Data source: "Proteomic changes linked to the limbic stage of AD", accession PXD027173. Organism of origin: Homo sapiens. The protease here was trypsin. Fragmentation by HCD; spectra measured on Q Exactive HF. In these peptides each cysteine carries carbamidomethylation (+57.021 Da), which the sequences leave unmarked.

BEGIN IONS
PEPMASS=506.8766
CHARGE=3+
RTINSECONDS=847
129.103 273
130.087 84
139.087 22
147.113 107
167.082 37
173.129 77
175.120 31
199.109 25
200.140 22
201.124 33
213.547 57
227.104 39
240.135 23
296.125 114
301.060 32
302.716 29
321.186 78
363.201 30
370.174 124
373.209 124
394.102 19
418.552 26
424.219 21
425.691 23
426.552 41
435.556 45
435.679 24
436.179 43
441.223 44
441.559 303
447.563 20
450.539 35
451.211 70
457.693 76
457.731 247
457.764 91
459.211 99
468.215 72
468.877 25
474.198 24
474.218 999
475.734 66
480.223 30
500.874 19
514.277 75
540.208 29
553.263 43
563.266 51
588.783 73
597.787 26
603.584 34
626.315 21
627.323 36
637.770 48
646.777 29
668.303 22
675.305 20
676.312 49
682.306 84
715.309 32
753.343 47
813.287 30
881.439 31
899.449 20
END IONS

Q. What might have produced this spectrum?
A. S[Phospho]PEKEEAKS[Phospho]PEK
ID confidence: high

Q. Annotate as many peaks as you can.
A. 147.113: y1, 373.209: y3, 540.208: y4, 668.303: y5, 370.174: y6^2, 563.266: y9^2, 676.312: y11^2, 451.211: y11^3, 394.102: b3, 129.103: y1-H2O, 130.087: y1-NH3, 321.186: y6-H3PO4^2, 425.691: y7-H2O^2, 899.449: y8-H3PO4, 514.277: y9-H3PO4^2, 627.323: y11-H3PO4^2, 167.082: b2-H3PO4, 296.125: b3-H3PO4, 424.219: b4-H3PO4, 553.263: b5-H3PO4, 682.306: b6-H3PO4, 753.343: b7-H3PO4, 881.439: b8-H3PO4, 441.223: b8-H3PO4^2, 637.770: b11-H3PO4^2, 474.218: precursor-H3PO4^3, 500.874: precursor-H2O^3, 199.109: internal PE-CO, 200.140: internal AK, 227.104: internal PE